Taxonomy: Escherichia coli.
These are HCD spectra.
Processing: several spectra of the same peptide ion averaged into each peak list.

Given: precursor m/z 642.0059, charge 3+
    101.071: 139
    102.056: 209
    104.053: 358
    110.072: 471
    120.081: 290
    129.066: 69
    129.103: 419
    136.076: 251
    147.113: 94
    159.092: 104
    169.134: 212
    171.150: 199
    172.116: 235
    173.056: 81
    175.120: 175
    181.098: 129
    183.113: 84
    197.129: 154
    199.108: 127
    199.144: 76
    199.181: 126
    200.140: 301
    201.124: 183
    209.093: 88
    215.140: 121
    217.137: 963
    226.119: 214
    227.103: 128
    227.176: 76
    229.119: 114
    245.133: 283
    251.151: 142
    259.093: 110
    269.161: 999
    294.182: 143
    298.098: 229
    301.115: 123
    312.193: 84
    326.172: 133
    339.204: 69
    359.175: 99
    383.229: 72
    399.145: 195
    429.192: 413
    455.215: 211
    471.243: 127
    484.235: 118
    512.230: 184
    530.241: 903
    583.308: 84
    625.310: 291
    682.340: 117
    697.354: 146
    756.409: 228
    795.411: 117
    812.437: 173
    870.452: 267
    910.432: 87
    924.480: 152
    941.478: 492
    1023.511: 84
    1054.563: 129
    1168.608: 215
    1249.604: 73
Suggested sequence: MLNKPVEELNIITC[Carbamidomethyl]HL (0.99)
Calculated mass: 1922.9958 Da | Intensity explained: 67% | Backbone bonds with an ion: 9 of 15 | Source protein: Acetate kinase (ackA, P0A6A3)
Ion assignments: 269.161 [y2], 217.137 [a2], 530.241 [y4], 941.478 [b8], 110.072 [immonium H], 429.192 [y3], 104.053 [immonium M], 625.310 [y5-H2O], 245.133 [b2], 870.452 [y7], 298.098 [int(C[Carbamidomethyl]H)], 756.409 [y6], 1168.608 [b10], 169.134 [int(PV-CO)], 455.215 [int(PVEE)], 102.056 [immonium E], 399.145 [int(TC[Carbamidomethyl]H)], 512.230 [y4-H2O], 201.124 [int(VE-CO)], 812.437 [b7], 197.129 [int(PV)], 251.151 [y2-H2O], 326.172 [int(PVE)], 1054.563 [b9], 471.243 [b8(2+)], 199.181 [int(II-CO)], 215.140 [int(IT)], 795.411 [b7-NH3], 682.340 [int(PVEELN)], 229.119 [int(VE)], 259.093 [int(EE)], 359.175 [b3], 227.176 [int(II)]